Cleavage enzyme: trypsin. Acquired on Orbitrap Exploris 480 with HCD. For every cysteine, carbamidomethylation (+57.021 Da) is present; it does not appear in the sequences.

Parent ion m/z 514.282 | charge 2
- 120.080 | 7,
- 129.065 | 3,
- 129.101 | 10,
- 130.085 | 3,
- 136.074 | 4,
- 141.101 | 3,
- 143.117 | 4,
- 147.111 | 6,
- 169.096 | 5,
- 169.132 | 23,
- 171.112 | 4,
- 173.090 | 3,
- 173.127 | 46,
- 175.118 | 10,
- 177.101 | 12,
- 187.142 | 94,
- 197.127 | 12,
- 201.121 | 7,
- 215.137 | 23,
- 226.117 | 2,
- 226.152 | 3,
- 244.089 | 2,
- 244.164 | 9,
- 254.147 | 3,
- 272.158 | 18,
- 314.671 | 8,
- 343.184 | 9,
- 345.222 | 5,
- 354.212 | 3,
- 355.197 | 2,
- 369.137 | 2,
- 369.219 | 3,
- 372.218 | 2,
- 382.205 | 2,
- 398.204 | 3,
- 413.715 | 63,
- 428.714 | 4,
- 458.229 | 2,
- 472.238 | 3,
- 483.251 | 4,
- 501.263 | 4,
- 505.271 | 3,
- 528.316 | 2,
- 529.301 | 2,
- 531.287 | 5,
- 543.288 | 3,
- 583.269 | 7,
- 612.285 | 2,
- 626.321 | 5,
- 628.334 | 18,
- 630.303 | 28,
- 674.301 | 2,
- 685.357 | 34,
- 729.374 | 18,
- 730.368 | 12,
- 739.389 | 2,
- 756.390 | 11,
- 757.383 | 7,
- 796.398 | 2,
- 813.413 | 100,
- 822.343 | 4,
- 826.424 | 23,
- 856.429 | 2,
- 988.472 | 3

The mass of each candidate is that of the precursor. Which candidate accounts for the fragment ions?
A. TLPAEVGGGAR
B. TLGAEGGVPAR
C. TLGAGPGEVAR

Option: C; peptide: TLGAGPGEVAR.

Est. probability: 99%
Assigned peaks:
| m/z | ion |
|---|---|
| 129.065 | int(GA) |
| 143.117 | int(LG-CO) |
| 171.112 | int(LG) |
| 175.118 | y1 |
| 187.142 | a2 |
| 197.127 | b2-H2O |
| 215.137 | b2 |
| 226.117 | int(AGP) |
| 244.164 | a3 |
| 254.147 | b3-H2O |
| 272.158 | b3 |
| 314.671 | y6^2 |
| 343.184 | y7^2 |
| 345.222 | y3 |
| 382.205 | b5-H2O |
| 398.204 | y9-H2O^2 |
| 505.271 | prec-H2O^2 |
| 531.287 | y5 |
| 628.334 | y6 |
| 685.357 | y7 |
| 756.390 | y8 |
| 813.413 | y9 |